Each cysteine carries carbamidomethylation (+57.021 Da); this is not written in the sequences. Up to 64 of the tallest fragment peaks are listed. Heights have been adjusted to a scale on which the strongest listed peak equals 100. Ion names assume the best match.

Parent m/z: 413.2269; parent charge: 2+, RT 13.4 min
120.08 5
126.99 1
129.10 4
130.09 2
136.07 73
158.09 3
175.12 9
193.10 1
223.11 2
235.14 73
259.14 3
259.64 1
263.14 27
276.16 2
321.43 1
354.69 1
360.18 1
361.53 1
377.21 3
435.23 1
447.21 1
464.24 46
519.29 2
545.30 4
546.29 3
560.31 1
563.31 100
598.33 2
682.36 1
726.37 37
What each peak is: 136.07 [imm(Y)], 158.09 [y1-NH3], 175.12 [y1], 235.14 [a2], 259.14 [y2-NH3], 263.14 [b2], 276.16 [y2], 354.69 [y6-H2O 2+], 360.18 [y3-NH3], 377.21 [y3], 447.21 [y4-NH3], 464.24 [y4], 545.30 [y5-H2O], 563.31 [y5], 726.37 [y6]
Leading candidate: VYVSTTR (confidence 0.99)
Modifications: none
Formula: C36H60N10O12
Share of listed intensity explained: 93%
Protein: Probable calcium-binding mitochondrial carrier K02F3.2 (K02F3.2, Q21153)
Protein positions: 285-291
Organism: Caenorhabditis elegans
Precursor neutral mass: 824.439 Da
Residues whose order the peaks leave open: none

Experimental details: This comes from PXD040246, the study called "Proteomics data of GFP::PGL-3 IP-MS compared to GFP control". Sample source (organism): Caenorhabditis elegans. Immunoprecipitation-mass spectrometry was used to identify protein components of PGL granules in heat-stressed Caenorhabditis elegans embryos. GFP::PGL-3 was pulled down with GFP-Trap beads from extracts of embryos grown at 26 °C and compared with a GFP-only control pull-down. Sample details: material: embryos; treatment: heat stress (26 °C); extract: GFP-Trap immunoprecipitation. The protease here was trypsin. Mass spectrometer: Orbitrap Exploris 480. Fragmentation method: HCD.